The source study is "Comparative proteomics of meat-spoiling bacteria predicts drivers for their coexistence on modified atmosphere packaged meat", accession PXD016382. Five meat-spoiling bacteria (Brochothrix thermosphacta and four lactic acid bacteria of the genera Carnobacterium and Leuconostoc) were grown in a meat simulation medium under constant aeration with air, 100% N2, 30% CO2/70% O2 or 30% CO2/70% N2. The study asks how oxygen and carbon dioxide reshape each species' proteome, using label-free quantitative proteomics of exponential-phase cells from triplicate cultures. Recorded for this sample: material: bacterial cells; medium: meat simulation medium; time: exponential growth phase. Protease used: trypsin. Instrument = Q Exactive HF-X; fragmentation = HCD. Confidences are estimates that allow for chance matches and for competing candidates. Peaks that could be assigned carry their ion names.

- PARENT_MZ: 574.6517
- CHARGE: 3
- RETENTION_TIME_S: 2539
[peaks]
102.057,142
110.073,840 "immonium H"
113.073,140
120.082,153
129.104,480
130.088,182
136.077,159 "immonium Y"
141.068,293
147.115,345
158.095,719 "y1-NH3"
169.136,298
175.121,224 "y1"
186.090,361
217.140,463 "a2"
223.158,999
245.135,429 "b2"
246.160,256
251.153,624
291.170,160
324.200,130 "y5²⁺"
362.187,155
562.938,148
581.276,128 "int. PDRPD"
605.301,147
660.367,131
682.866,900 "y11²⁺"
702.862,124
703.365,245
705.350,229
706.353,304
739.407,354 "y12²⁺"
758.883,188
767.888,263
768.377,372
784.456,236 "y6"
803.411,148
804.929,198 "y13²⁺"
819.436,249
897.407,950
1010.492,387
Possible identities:
1) LMIPDRPDHPIVYR (prob. 90%)
Monoisotopic mass: 1720.9083 Da | Precursor error: +14.5 ppm | Intensity explained: 36% | Bonds covered: 6 of 13 | Stretches of unproven order: P4-D8, P10-Y13